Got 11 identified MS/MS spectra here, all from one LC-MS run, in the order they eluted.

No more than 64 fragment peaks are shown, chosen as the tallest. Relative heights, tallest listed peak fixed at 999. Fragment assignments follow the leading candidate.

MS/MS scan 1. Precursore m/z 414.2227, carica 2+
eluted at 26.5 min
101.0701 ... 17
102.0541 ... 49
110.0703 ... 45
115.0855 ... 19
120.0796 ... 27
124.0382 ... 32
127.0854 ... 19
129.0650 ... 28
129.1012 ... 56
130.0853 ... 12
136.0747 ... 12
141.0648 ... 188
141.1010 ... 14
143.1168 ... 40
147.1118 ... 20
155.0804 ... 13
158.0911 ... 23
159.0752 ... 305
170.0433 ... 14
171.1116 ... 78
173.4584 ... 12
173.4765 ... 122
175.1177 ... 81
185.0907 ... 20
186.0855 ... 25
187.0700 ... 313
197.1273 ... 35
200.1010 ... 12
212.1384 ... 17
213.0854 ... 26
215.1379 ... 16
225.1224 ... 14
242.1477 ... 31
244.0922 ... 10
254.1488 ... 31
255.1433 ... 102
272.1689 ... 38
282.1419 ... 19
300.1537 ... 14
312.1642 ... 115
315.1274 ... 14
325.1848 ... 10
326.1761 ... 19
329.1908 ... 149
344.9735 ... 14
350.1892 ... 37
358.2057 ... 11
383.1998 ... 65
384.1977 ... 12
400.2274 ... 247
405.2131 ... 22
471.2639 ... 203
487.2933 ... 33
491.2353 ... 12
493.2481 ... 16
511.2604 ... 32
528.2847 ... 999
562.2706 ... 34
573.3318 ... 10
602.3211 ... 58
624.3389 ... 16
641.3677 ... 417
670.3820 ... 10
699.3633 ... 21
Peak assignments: y1 = 175.1177; y2 = 272.1689; y3 = 329.1908; y4 = 400.2274; y5 = 471.2639; y6 = 528.2847; y7 = 641.3677; b2 = 187.0700; b3 = 300.1537; y1-NH3 = 158.0911; y2-NH3 = 255.1433; y3-NH3 = 312.1642; y4-NH3 = 383.1998; y6-NH3 = 511.2604; y7-NH3 = 624.3389; b3-H2O = 282.1419; a2 = 159.0752; prec-H2O++ = 405.2131; internal GA-CO = 101.0701; internal GP-CO = 127.0854; internal GA = 129.0650; internal LG-CO = 143.1168; internal GP = 155.0804; internal LG = 171.1116; internal GAA = 200.1010; internal LGA = 242.1477; imm. E = 102.0541
Proposed peptides:
  GELGAAGPR	very high, 99%
Modified residues: none; Precursor mass error: +1.4 ppm; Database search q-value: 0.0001; Protein: Collagen alpha-1(V) chain (H4Q32_019699, A0ABQ8LLN9)

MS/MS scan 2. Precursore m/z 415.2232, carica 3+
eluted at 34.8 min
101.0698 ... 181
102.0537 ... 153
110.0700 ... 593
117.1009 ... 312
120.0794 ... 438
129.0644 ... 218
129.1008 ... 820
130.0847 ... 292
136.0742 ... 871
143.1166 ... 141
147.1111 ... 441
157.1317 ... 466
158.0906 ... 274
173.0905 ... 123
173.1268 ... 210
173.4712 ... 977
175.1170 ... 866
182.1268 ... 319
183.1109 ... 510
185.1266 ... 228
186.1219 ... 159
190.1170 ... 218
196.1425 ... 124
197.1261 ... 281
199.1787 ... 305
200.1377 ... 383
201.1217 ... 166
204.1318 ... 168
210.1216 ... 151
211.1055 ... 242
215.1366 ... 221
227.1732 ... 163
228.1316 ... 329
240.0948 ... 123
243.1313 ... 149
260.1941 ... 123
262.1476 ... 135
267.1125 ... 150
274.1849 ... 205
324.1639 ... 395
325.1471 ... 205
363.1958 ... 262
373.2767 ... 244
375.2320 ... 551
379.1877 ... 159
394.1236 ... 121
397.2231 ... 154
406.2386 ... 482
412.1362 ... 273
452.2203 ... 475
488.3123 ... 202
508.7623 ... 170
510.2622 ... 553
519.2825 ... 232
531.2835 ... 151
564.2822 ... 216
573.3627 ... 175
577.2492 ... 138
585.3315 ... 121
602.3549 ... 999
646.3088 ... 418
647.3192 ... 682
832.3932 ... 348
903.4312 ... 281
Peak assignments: y1 = 175.1170; y2 = 262.1476; y3 = 363.1958; y4 = 510.2622; y5 = 647.3192; y5++ = 324.1639; y7 = 832.3932; y8 = 903.4312; y8++ = 452.2203; y9++ = 508.7623; b2 = 228.1316; y1-NH3 = 158.0906; y6-H2O++ = 379.1877; y10-NH3++ = 564.2822; b2-H2O = 210.1216; b2-NH3 = 211.1055; a2 = 200.1377; imm. Q = 101.0698; imm. H = 110.0700; imm. F = 120.0794
Proposed peptides:
  VQLAGQHFTSR	very high, 99%
Modified residues: none; Precursor mass error: +0.7 ppm; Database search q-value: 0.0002

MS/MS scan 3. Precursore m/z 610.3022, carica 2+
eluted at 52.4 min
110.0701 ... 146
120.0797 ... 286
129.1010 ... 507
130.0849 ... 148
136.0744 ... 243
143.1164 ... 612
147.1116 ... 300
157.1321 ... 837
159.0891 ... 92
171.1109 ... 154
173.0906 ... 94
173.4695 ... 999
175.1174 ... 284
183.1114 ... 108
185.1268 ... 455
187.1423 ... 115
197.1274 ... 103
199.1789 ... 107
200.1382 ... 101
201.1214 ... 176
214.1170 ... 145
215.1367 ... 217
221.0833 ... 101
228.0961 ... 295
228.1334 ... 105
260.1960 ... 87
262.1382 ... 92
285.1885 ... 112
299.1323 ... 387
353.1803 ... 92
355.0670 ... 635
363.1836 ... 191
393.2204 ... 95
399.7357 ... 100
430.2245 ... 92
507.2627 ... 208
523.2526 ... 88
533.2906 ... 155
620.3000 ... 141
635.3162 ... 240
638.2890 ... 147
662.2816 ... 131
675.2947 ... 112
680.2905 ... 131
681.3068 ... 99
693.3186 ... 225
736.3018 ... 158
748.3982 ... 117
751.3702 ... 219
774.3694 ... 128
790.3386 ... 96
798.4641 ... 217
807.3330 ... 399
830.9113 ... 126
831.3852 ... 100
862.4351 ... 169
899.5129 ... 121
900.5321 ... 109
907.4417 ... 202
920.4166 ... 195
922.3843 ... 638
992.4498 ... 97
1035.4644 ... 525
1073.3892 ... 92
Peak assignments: y1 = 147.1116; y2 = 262.1382; y3 = 363.1836; y5 = 533.2906; y6 = 693.3186; y8 = 922.3843; y9 = 1035.4644; b2 = 185.1268; y1-H2O = 129.1010; y1-NH3 = 130.0849; y7-H2O = 790.3386; a2 = 157.1321
Proposed peptides:
  ALLNDC(cam)GLTDK	very high, 99%
Modified residues: carbamidomethylation on C6; Precursor mass error: -1.3 ppm; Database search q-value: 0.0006

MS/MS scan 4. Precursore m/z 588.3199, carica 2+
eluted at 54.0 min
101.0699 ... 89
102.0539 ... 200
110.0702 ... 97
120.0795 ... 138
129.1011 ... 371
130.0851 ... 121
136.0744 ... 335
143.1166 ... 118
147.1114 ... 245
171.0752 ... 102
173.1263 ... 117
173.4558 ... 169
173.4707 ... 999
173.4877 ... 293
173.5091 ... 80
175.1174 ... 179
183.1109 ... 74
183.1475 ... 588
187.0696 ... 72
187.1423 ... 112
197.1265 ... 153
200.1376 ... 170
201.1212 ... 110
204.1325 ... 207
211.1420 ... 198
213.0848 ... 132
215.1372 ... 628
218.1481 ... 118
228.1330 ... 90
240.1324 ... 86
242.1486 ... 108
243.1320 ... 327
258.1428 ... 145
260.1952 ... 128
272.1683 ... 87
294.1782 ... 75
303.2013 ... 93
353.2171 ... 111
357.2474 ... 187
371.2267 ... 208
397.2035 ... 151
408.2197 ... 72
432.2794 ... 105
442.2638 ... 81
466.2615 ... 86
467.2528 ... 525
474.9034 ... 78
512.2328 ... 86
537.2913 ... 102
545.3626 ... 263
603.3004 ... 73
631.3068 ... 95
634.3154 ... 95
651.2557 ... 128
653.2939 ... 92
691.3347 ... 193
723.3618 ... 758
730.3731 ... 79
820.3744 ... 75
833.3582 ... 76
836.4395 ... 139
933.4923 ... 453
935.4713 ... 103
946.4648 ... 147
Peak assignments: y1 = 147.1114; y2 = 204.1325; y3 = 303.2013; y4 = 466.2615; y7 = 723.3618; y8 = 836.4395; y9 = 933.4923; y9++ = 467.2528; b2 = 243.1320; y1-H2O = 129.1011; y1-NH3 = 130.0851; a2 = 215.1372; internal EPIG = 397.2035; internal PIGEAY = 631.3068; imm. E = 102.0539; imm. Y = 136.0744
Proposed peptides:
  IEPIGEAYVGK	very high, 99%
Modified residues: none; Precursor mass error: +1.6 ppm; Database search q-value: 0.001

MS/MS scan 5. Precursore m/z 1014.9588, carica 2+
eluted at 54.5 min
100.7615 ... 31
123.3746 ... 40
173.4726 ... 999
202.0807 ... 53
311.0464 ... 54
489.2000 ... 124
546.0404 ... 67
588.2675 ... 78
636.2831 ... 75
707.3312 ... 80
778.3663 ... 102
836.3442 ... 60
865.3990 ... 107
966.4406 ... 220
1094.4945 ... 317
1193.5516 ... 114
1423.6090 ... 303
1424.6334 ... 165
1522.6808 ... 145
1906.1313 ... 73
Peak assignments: y6 = 636.2831; y7 = 707.3312; y8 = 778.3663; y9 = 865.3990; y10 = 966.4406; y11 = 1094.4945; y12 = 1193.5516; y14 = 1423.6090; y15 = 1522.6808; b8 = 836.3442; b5-H2O = 489.2000; b6-H2O = 588.2675; internal NS = 202.0807
Proposed peptides:
  SFNSAVDDVQTSAASSEASR	high, 90%
Modified residues: none; Precursor mass error: -0.1 ppm; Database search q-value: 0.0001

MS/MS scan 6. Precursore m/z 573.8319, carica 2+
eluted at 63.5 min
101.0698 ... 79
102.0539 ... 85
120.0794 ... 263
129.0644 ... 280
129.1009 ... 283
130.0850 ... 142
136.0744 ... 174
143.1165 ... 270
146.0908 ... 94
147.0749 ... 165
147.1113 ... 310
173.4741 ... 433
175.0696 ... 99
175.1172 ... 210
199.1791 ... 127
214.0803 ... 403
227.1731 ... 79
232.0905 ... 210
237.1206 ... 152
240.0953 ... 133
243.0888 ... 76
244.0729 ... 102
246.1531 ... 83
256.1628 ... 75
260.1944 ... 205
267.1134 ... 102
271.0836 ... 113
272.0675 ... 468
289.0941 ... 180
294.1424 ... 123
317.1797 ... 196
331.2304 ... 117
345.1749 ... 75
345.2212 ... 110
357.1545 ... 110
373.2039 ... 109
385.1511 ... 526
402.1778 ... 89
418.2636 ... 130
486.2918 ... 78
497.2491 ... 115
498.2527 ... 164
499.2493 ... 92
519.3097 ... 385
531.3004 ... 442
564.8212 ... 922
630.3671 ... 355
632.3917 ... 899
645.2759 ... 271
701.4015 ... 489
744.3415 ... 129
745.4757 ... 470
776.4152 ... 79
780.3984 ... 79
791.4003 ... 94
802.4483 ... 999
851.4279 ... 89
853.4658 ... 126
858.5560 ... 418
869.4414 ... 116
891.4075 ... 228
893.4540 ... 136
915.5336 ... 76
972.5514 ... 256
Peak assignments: y1 = 147.1113; y2 = 260.1944; y3 = 331.2304; y4 = 418.2636; y5 = 519.3097; y6 = 632.3917; y7 = 745.4757; y8 = 858.5560; b2 = 289.0941; b3 = 402.1778; y1-H2O = 129.1009; y1-NH3 = 130.0850; b2-H2O = 271.0836; b2-NH3 = 272.0675; b3-NH3 = 385.1511; b4-H2O = 497.2491; b8-H2O = 869.4414; a1 = 101.0698; prec-H2O++ = 564.8212; internal LTSA = 373.2039
Proposed peptides:
  QC(cam)LILTSALK	very high, 99%
Modified residues: carbamidomethylation on C2; Precursor mass error: +1.2 ppm; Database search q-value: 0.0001
Probable co-eluting peptide: SSGLTAVWVAR (2+), giving b2 = 175.0696; y1 = 175.1172; b3 = 232.0905; y2 = 246.1531; b4 = 345.1749; y3 = 345.2212; y4 = 531.3004; y5 = 630.3671; y6 = 701.4015; y7 = 802.4483; y8 = 915.5336; y9 = 972.5514

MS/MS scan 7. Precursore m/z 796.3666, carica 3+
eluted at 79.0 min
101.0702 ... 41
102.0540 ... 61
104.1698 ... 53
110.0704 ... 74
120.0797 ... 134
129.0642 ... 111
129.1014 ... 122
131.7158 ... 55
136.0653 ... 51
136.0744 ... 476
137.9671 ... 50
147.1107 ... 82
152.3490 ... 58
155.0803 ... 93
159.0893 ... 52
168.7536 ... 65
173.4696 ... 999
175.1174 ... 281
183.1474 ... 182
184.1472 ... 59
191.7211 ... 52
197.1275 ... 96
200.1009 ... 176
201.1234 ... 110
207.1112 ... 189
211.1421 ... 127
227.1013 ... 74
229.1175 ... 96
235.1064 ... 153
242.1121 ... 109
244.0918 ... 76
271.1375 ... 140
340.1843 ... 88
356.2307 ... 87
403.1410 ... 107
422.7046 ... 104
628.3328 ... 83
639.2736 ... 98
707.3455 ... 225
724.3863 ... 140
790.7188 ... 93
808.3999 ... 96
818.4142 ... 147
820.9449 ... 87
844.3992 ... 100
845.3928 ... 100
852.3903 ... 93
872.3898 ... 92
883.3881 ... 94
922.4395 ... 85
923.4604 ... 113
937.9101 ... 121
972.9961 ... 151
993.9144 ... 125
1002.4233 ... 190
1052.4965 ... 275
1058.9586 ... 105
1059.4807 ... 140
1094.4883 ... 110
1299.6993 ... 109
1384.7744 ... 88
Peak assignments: y1 = 175.1174; y7 = 818.4142; y17++ = 937.9101; y18++ = 1002.4233; y19++ = 1058.9586; y20++ = 1094.4883; b2 = 129.0642; b3 = 200.1009; b4 = 271.1375; y18-NH3++ = 993.9144; a2 = 101.0702; imm. E = 102.0540; imm. H = 110.0704; imm. F = 120.0797; imm. W = 159.0893
Proposed peptides:
  AGAALEDGWGDHGNAFGLMQVDR	high, 90%
Modified residues: none; Precursor mass error: +0.8 ppm; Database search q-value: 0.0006; Protein: Lysozyme g (ROHU_011114, A0A498LNU9)

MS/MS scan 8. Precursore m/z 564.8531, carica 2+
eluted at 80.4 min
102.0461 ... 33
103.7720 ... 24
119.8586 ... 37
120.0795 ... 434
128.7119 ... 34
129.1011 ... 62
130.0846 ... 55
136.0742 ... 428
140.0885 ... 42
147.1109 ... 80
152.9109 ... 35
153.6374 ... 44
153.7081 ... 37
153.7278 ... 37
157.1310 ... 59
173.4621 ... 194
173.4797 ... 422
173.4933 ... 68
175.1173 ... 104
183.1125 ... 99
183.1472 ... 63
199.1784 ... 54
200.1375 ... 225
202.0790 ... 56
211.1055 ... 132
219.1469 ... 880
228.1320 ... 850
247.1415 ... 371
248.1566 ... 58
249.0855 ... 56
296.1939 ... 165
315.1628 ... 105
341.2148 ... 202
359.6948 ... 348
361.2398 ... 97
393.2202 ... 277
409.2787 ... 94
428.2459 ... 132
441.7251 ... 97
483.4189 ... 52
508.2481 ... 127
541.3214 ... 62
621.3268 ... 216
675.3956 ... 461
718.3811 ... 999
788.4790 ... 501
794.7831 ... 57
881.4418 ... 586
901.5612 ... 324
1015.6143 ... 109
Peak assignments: y1 = 147.1109; y2 = 248.1566; y3 = 361.2398; y6 = 675.3956; y7 = 788.4790; y8 = 901.5612; b2 = 228.1320; b3 = 341.2148; y1-H2O = 129.1011; y1-NH3 = 130.0846; b2-NH3 = 211.1055; a2 = 200.1375; internal LSN = 315.1628; internal NILS = 428.2459
Proposed peptides:
  LNILSNILTK	very high, 99%
Modified residues: none; Precursor mass error: +0.2 ppm; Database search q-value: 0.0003; Protein: Collagen alpha-6(VI) chain-like protein (ROHU_035255, A0A498LQS3)

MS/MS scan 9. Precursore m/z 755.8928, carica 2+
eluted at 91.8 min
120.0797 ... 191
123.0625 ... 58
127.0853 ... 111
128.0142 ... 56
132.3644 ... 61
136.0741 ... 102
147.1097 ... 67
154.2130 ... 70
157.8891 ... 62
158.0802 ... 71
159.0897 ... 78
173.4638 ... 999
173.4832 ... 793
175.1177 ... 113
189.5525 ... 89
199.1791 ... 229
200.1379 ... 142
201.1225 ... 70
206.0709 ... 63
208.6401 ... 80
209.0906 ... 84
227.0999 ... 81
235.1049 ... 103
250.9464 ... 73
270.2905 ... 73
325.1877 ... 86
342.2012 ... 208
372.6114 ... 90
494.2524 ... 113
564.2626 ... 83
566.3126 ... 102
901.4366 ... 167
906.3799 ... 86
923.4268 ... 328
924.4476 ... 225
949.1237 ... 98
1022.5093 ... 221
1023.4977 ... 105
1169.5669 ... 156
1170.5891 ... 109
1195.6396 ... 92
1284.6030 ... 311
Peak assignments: y1 = 175.1177; y4 = 566.3126; y7 = 923.4268; y8 = 1022.5093; y9 = 1169.5669; y10 = 1284.6030; b3 = 342.2012; a2 = 199.1791; imm. F = 120.0797
Proposed peptides:
  LLDFVNNEMFIR	very high, 99%
Modified residues: none; Precursor mass error: +4.0 ppm; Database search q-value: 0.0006

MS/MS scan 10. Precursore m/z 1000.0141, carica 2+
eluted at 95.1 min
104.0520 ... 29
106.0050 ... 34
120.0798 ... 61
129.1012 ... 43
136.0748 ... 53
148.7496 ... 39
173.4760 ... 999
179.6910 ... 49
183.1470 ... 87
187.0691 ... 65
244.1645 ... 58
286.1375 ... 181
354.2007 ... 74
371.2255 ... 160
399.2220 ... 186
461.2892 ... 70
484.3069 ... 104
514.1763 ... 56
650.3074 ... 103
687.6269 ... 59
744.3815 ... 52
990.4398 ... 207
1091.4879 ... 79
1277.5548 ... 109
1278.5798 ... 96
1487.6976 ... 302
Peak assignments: y6 = 650.3074; y9 = 990.4398; y10 = 1091.4879; y11 = 1277.5548; y13 = 1487.6976; b2 = 187.0691; b3 = 286.1375; b4 = 399.2220; y1-H2O = 129.1012; a4 = 371.2255; imm. F = 120.0798
Proposed peptides:
  EGVILPIWTPENPSFGDK	high, 90%
Modified residues: none; Precursor mass error: +1.9 ppm; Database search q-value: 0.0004

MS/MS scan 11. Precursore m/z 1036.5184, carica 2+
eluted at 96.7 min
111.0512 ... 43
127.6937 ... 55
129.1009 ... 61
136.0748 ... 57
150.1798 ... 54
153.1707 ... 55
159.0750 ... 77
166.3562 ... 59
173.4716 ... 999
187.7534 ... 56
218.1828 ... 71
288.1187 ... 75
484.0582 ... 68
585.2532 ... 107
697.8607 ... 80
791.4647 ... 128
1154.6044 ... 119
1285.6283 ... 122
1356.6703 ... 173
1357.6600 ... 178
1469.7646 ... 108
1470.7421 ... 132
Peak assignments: y7 = 791.4647; y10 = 1154.6044; y11 = 1285.6283; y12 = 1356.6703; y13 = 1469.7646; b2 = 159.0750; b3 = 288.1187; y1-H2O = 129.1009; b6-H2O = 585.2532; imm. Y = 136.0748
Proposed peptides:
  TGEESVLAMDTFPYLALSK	high, 90%
Modified residues: none; Precursor mass error: +1.9 ppm; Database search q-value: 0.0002; Protein: Intestinal-type alkaline phosphatase (H4Q32_000059, A0ABQ8LHI9)

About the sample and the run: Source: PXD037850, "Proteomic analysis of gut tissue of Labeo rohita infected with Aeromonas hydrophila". Derived from Labeo rohita. Experimental condition: material: intestine tissue; treatment: vehicle (PBS injection); time: 48 hours post infection. Digestion enzyme: trypsin. Fragmentation was carried out by HCD, with Orbitrap Fusion as the instrument.